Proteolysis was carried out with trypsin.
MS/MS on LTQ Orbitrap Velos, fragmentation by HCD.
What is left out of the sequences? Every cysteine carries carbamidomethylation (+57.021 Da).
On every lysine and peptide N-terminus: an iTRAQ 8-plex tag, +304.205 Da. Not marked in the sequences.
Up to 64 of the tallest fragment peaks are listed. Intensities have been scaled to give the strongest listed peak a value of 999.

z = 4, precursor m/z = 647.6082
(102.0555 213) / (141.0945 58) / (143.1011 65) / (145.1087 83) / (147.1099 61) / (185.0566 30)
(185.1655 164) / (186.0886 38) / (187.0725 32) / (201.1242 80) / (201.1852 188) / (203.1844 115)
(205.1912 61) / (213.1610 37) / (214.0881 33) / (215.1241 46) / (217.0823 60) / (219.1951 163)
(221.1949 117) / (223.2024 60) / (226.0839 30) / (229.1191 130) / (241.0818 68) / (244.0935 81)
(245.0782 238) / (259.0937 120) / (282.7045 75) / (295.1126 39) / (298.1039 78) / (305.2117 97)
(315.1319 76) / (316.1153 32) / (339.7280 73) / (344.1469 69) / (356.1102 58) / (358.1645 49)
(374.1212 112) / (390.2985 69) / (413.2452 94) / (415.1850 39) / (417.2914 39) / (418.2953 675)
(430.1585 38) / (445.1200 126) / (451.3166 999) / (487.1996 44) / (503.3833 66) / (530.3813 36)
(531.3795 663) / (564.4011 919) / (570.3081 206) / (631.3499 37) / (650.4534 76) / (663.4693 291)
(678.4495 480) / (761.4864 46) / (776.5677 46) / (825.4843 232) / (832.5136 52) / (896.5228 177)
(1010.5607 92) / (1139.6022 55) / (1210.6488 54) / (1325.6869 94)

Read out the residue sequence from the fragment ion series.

The precursor appears at m/z 647.6082 with charge 4+; its neutral mass is 2586.404 Da.

y ions read from the C-terminal end; the starting point is water plus a proton (19.018):
y1 451.3166: +432.2988 = K(+304.21)
y2 564.4011: +113.0845 = L/I
y3 663.4693: +99.0682 = V
Delta mass, final y ion to intact peptide (MH+): 1923.94 = a gap that this step does not resolve

Here is the b series, read from the N-terminus and starting from a proton (1.007):
b1 418.2953: +417.2880 = L/I with the terminal +304.21
b2 531.3795: +113.0842 = L/I
b3 678.4495: +147.0700 = F
b4 825.4843: +147.0348 = M(+15.99)
b5 896.5228: +71.0385 = A
b6 1010.5607: +114.0379 = N
b7 1139.6022: +129.0415 = E
b8 1210.6488: +71.0466 = A

From b 1210.6488, y 663.4693 and the neutral mass: 714.30 = a gap that this step does not resolve

What the steps support is LLFM(ox)ANEA<714.30>VLK; they leave the rest open. L = Leu or Ile.

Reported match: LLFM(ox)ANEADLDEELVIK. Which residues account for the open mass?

714.30 = DLDEEL (calculated 714.307)
Whole peptide: calculated 2586.408 Da, measured 2586.404.

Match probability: 99%
Labelled peaks:
y1: 451.3166
y2: 564.4011
y2^2: 282.7045
y3: 663.4693
b1: 418.2953
b2: 531.3795
b3: 678.4495
b4: 825.4843
b5: 896.5228
b6: 1010.5607
b7: 1139.6022
b8: 1210.6488
b4-CH4SO: 761.4864
b5-CH4SO: 832.5136
a1: 390.2985
a2: 503.3833
a3: 650.4534
internal LV-CO: 185.1655
internal AN: 186.0886
internal AD: 187.0725
internal DL-CO: 201.1242
internal LV: 213.1610
internal DE-CO: 217.0823
internal NE-H2O: 226.0839
internal DL: 229.1191
internal EE-H2O: 241.0818
internal NE: 244.0935
internal DE: 245.0782
internal EE: 259.0937
internal FM(ox): 295.1126
internal EAD-H2O: 298.1039
internal ANE: 315.1319
internal EAD: 316.1153
internal DLD: 344.1469
internal DEE-H2O: 356.1102
internal LDE: 358.1645
internal DEE: 374.1212
internal ADLD: 415.1850
internal NEAD: 430.1585
internal LDEE: 487.1996
imm(E): 102.0555
intact tag: 305.2117